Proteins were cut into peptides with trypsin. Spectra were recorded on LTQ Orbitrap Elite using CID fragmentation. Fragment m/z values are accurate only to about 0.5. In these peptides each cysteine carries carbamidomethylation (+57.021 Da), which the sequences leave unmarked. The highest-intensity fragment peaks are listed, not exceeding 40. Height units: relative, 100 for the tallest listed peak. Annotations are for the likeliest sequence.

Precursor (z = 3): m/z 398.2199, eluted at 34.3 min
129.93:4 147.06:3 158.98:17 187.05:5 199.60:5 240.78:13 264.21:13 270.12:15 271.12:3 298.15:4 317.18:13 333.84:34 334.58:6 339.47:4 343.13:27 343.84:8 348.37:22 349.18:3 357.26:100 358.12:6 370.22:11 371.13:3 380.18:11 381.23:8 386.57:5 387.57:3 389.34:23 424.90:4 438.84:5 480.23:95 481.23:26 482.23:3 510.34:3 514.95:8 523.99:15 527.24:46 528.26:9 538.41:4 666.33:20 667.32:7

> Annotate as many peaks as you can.
147.06 = y1, 317.18 = y2, 480.23 = y3, 240.78 = y3²⁺, 666.33 = y4, 333.84 = y4²⁺, 270.12 = b2, 199.60 = b3²⁺, 527.24 = b4, 264.21 = b4²⁺, 357.26 = b5²⁺, 438.84 = b6²⁺, 523.99 = b7²⁺, 389.34 = y5-H2O²⁺, 380.18 = b3-H2O, 348.37 = b5-H2O²⁺, 370.22 = a3, 158.98 = W immonium, 481.23 = y3+i, 528.26 = b4+i, 667.32 = y4+i

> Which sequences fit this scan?
RLQEWYK(+42.01)K
Match probability: 0.98

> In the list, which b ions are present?
b2, b3, b4, b5, b6 and b7.

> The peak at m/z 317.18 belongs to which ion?
The identity of the m/z 317.18 peak is y2: the last 2 residues (KK), charge 1+.